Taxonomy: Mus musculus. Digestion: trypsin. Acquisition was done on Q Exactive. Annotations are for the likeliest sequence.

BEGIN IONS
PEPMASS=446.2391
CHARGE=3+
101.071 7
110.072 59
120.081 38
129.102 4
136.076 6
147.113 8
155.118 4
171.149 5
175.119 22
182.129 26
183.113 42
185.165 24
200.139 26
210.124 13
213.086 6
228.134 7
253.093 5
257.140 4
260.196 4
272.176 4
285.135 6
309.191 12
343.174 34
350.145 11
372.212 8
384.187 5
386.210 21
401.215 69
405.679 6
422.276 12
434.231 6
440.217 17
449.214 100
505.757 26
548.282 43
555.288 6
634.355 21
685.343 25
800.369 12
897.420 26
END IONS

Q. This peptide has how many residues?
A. Number of residues: 11.

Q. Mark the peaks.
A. 101.07: a_1 | 110.07: Imm-H | 120.08: Imm-F | 175.12: y_1 | 200.14: a_2 | 210.12: b_2-H2O | 213.09: int PD | 228.13: b_2 | 253.09: int DH | 257.14: int HF-CO | 285.14: int HF | 309.19: b_3-H2O | 343.17: y_5++ | 350.15: int PDH | 384.19: y_3-NH3 | 386.21: b_7-H2O++ | 401.22: y_3 | 422.28: b_4-H2O | 449.21: y_7++ | 505.76: y_8++ | 548.28: y_4 | 555.29: y_9++ | 634.36: b_6-H2O | 685.34: y_5 | 800.37: y_6 | 897.42: y_7

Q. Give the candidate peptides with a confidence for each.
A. QVVLPDHFPER
Confidence: 99%
Lower-ranked matches: none

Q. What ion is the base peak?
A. mz=449.214; ion=y_7++; description=the last 7 residues (PDHFPER), charge 2+